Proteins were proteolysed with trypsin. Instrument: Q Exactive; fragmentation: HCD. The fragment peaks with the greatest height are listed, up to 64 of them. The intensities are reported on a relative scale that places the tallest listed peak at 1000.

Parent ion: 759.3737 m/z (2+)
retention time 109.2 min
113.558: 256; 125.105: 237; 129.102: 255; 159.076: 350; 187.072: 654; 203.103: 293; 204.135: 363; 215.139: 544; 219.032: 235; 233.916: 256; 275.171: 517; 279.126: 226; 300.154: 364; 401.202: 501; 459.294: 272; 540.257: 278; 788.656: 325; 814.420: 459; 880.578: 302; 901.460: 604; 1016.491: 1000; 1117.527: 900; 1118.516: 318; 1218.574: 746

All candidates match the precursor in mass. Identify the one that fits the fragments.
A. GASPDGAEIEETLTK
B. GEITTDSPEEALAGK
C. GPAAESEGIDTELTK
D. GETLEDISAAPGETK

Option B, GEITTDSPEEALAGK. b and y ions that find a matching peak: 0 for A, 11 for B, 0 for C and 3 for D.

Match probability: 99%
Annotation: 129.102 = y1-18 | 159.076 = a2 | 187.072 = b2 | 203.103 = int. TT | 204.135 = y2 | 215.139 = int. IT | 275.171 = y3 | 300.154 = b3 | 401.202 = b4 | 459.294 = y5 | 814.420 = y8 | 901.460 = y9 | 1016.491 = y10 | 1117.527 = y11 | 1218.574 = y12